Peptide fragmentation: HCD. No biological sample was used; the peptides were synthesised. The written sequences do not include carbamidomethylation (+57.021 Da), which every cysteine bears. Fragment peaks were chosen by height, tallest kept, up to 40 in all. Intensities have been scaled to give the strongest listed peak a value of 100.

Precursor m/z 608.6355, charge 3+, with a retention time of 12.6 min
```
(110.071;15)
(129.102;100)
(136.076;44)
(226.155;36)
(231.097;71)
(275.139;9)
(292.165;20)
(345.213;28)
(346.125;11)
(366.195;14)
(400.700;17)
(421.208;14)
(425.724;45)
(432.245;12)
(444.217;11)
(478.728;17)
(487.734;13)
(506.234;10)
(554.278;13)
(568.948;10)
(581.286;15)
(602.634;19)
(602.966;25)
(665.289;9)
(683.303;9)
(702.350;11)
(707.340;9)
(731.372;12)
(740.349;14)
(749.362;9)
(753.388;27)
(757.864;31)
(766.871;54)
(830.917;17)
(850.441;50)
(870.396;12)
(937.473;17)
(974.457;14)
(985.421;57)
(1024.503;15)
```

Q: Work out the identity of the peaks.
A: 110.07 (immonium H) | 136.08 (immonium Y) | 226.16 (int PK) | 275.14 (b2-NH3) | 292.17 (b2) | 345.21 (y3) | 400.70 (b6²⁺) | 421.21 (b3) | 425.72 (y8²⁺) | 432.25 (y4) | 444.22 (b7²⁺) | 478.73 (b8-H2O²⁺) | 487.73 (b8²⁺) | 506.23 (int PPSHS) | 554.28 (y15³⁺) | 581.29 (y11²⁺) | 602.63 (precursor-H2O³⁺) | 602.97 (precursor-NH3³⁺) | 702.35 (y13²⁺) | 740.35 (b13²⁺) | 753.39 (y7) | 757.86 (y14-H2O²⁺) | 766.87 (y14²⁺) | 830.92 (y15²⁺) | 850.44 (y8) | 870.40 (b7-NH3) | 937.47 (y9) | 974.46 (b8) | 1024.50 (y10)

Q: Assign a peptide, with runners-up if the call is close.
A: YKEIEHSSPPSHSPKT - firm, 99%